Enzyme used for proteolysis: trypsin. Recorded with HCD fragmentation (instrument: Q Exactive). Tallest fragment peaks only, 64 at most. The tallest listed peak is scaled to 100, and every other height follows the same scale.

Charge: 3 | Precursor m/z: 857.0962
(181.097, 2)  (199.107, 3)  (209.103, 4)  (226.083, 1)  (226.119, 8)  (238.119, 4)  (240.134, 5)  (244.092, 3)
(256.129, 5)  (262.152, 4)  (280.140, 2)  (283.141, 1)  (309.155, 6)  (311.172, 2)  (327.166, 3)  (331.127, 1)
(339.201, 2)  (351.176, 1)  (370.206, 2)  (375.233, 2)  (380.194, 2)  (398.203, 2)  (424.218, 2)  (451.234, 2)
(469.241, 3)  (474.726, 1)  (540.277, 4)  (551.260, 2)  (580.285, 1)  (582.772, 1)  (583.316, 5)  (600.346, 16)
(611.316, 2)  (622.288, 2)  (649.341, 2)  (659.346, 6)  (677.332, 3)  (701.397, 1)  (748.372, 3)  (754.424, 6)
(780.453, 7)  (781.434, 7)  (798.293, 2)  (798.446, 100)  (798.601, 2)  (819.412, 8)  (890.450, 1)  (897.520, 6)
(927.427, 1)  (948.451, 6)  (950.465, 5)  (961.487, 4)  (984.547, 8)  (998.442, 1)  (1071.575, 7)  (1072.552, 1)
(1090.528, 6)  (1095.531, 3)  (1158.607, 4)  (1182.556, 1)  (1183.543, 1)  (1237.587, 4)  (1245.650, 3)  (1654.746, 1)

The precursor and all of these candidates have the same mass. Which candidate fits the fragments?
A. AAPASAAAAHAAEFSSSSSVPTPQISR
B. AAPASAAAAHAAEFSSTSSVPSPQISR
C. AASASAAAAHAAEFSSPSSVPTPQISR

A fits best. Per candidate, the matched b and y ions number 21 for A, 16 for B and 8 for C.

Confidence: 0.99
Interpreted peaks:
| m/z | ion |
|---|---|
| 181.097 | int PT-H2O |
| 199.107 | int PT |
| 209.103 | int AH |
| 226.119 | int PQ |
| 238.119 | int PAS-H2O |
| 240.134 | b3 |
| 256.129 | int PAS |
| 262.152 | y2 |
| 280.140 | int AAH |
| 309.155 | int TPQ-H2O |
| 311.172 | b4 |
| 327.166 | int TPQ |
| 339.201 | int PQI |
| 351.176 | int AAAH |
| 370.206 | a5 |
| 375.233 | y3 |
| 380.194 | b5-H2O |
| 398.203 | b5 |
| 424.218 | int PTPQ |
| 451.234 | b6-H2O |
| 469.241 | b6 |
| 540.277 | b7 |
| 583.316 | y5-NH3 |
| 600.346 | y5 |
| 611.316 | b8 |
| 701.397 | y6 |
| 798.446 | y7 |
| 819.412 | b10 |
| 890.450 | b11 |
| 897.520 | y8 |
| 961.487 | b12 |
| 984.547 | y9 |
| 1071.575 | y10 |
| 1090.528 | b13 |
| 1158.607 | y11 |
| 1237.587 | b14 |
| 1245.650 | y12 |
| 1654.746 | b19-H2O |